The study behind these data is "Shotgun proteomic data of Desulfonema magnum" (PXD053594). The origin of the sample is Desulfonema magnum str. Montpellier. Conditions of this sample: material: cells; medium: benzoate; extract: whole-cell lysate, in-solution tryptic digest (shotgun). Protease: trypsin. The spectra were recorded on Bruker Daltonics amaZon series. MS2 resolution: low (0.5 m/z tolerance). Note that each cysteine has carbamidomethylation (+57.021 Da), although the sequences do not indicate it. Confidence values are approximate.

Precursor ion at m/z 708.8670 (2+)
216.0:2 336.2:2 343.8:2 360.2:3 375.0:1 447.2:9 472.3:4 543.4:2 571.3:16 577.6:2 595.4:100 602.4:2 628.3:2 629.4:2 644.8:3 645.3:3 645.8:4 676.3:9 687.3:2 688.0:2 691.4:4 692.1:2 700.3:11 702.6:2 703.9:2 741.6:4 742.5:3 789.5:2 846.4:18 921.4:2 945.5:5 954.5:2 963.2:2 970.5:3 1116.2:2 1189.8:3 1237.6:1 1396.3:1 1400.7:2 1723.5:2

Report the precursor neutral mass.
(m/z − 1.00728) × 2 = 1415.719 Da.

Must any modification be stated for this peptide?
Modifications to report: none.

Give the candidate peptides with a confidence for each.
AGVPFVGLNDSGGAR, high, 99%

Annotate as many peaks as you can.
360.2 (y4) | 447.2 (y5) | 472.3 (b5) | 571.3 (b6) | 595.4 (y12^2) | 644.8 (y13^2) | 676.3 (y7) | 741.6 (b8) | 789.5 (y8) | 846.4 (y9) | 945.5 (y10) | 970.5 (b10) | 1189.8 (y12)

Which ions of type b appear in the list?
b5, b6, b8 and b10.